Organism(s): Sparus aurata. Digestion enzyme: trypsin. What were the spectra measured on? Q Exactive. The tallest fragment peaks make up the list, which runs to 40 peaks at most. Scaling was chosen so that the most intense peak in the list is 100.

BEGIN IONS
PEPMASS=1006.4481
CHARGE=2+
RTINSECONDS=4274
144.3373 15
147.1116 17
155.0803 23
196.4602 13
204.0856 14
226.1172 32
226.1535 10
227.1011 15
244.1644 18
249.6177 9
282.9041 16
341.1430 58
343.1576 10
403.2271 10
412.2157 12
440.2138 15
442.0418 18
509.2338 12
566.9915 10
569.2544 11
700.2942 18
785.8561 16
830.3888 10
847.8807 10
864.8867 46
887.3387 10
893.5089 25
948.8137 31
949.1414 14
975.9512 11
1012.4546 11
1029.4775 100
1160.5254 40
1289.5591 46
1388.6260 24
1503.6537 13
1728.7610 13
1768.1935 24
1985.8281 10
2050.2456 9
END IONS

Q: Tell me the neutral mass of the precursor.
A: Take the m/z, subtract 1.00728, multiply what remains by 2, and you get 2010.882 Da.

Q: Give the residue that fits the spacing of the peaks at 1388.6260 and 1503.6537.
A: Gap: 115.0277 | Match: aspartate (D) | Residue mass: 115.0269

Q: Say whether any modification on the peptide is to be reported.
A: No, none to report.

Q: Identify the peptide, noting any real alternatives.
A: GPEPQDVEMPEEEAANAAK
How sure: very high

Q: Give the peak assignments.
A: y1 at 147.11; b2 at 155.08; PQ internal at 226.12; PE internal at 227.10; PQD internal at 341.14; QDV internal at 343.16; y4 at 403.23; PQDV internal at 440.21; b5 at 509.23; PQDVE internal at 569.25; PQDVEM internal at 700.29; y16^2 at 864.89; y10-NH3 at 1012.45; y10 at 1029.48; y11 at 1160.53; y12 at 1289.56; y13 at 1388.63; y14 at 1503.65; y16 at 1728.76

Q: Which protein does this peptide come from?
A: 26S proteasome non-ATPase regulatory subunit 3 (PSMD3, A0A671WHM3), residues 28 to 46.